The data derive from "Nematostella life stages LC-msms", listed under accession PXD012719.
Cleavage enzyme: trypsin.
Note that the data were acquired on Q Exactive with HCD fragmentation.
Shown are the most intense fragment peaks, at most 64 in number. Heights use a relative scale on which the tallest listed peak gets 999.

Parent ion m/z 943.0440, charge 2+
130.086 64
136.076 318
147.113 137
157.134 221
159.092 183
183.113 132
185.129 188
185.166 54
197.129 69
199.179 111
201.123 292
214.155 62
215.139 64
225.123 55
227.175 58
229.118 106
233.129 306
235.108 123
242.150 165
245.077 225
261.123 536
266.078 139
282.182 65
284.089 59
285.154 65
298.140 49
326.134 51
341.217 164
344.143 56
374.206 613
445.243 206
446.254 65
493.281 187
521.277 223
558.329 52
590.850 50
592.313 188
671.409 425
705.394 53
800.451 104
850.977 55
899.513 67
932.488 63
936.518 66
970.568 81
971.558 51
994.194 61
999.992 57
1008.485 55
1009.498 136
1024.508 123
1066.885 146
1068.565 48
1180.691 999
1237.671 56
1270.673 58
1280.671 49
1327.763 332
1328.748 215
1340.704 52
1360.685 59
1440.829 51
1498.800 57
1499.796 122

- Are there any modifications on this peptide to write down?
  None.

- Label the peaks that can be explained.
  y1: 147.113
y6: 671.409
y7: 800.451
y8: 899.513
y9: 970.568
y11: 1180.691
y11(2+): 590.850
y12: 1327.763
y13: 1440.829
y15(2+): 850.977
b2: 185.129
b3: 282.182
b4: 445.243
b5: 558.329
b6: 705.394
y1-NH3: 130.086
a2: 157.134
int. LNL: 341.217
int. IPY: 374.206
int. PYLF: 521.277
immonium Y: 136.076

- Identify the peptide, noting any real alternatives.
  AIPYLFPLAVEPSLNLK [confident]

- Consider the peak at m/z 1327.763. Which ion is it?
  m/z 1327.763 is identified as y12, representing the last 12 residues (FPLAVEPSLNLK), charge 1+.

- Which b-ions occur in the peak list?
  b2, b3, b4, b5 and b6.

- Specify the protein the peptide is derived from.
  Protein kinase domain-containing protein (NEMVEDRAFT_v1g100135, A7S0J5), residues 557 to 573.